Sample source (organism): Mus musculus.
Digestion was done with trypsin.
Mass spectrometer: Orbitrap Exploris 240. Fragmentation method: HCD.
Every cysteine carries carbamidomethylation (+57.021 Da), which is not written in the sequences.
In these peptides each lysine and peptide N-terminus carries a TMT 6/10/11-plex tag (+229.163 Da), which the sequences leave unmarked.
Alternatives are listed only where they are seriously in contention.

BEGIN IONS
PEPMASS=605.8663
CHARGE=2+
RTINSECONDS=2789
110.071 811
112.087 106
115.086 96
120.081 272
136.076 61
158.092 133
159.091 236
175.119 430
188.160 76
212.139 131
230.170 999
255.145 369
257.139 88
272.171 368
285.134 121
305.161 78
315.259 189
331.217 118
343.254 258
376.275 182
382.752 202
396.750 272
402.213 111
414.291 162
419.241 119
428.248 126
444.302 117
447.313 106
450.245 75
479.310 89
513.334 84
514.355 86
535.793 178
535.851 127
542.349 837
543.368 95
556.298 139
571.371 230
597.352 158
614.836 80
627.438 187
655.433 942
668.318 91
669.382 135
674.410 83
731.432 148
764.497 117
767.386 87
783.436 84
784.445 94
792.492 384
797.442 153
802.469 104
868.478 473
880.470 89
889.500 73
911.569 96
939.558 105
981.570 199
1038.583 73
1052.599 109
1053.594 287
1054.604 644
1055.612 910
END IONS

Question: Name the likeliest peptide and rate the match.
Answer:
  LAQIHFPR (0.99)

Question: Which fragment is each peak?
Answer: 175.12: y1+, 272.17: y2+, 419.24: y3+, 556.30: y4+, 669.38: y5+, 797.44: y6+, 868.48: y7+, 343.25: b1+, 414.29: b2+, 542.35: b3+, 655.43: b4+, 792.49: b5+, 396.75: b5++, 939.56: b6+, 158.09: y1-NH3+, 255.15: y2-NH3+, 402.21: y3-NH3+, 315.26: a1+, 514.36: a3+, 627.44: a4+, 764.50: a5+, 911.57: a6+, 597.35: p-NH3++, 257.14: internal-HF-CO, 285.13: internal-HF, 450.25: internal-AQIH, 110.07: immonium H, 112.09: immonium R-NH3, 120.08: immonium F, 230.17: cleaved tag